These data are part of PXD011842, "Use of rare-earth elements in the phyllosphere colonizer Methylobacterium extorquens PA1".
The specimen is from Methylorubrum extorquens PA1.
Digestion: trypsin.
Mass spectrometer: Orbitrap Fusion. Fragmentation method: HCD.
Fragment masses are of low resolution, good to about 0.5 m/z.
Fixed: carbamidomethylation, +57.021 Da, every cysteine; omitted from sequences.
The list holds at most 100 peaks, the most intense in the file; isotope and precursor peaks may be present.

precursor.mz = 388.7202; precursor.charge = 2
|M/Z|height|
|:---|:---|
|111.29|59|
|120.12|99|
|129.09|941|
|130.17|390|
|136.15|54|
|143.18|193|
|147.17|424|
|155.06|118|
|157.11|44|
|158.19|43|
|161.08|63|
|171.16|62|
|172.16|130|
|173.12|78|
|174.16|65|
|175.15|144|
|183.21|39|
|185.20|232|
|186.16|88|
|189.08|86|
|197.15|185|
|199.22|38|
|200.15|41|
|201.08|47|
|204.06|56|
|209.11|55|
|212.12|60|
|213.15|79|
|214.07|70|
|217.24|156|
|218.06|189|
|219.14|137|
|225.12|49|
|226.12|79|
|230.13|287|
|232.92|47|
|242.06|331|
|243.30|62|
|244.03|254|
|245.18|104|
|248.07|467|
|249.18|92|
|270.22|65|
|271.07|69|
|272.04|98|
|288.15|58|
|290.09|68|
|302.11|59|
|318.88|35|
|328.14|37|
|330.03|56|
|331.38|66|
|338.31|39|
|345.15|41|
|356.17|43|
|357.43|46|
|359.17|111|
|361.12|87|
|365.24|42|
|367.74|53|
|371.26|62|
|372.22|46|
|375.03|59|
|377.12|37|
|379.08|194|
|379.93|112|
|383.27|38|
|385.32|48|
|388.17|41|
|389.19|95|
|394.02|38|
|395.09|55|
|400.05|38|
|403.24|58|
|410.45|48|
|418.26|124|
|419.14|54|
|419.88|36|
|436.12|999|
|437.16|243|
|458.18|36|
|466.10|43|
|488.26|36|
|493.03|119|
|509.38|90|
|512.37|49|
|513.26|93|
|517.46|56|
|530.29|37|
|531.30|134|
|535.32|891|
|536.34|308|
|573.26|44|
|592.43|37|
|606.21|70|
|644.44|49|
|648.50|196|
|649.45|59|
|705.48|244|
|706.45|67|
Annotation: {"147.17": "y1 +K", "248.07": "y2 +T", "379.08": "y3 +M", "436.12": "y4 +G", "535.32": "y5 +V", "648.50": "y6 +L", "705.48": "y7 +G", "129.09": "b2 +AG", "242.06": "b3 +L", "230.13": "y2-H2O", "361.12": "y3-H2O", "418.26": "y4-H2O", "437.16": "y4 iso1", "536.34": "y5 iso1", "649.45": "y6 iso1", "706.45": "y7 iso1"}
Peptide call: AGLVGMTK - 0.99
Modified residues: none
Theoretical neutral mass: 775.4262 Da
Precursor mass error: -0.5 ppm
Matched intensity: 47%
Bond coverage: 7 of 7
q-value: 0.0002
Source protein: 3-oxoacyl-[acyl-carrier-protein] reductase (fabG, A0A1P8QKX0)
Location: 158-165
Taxon: Methylorubrum extorquens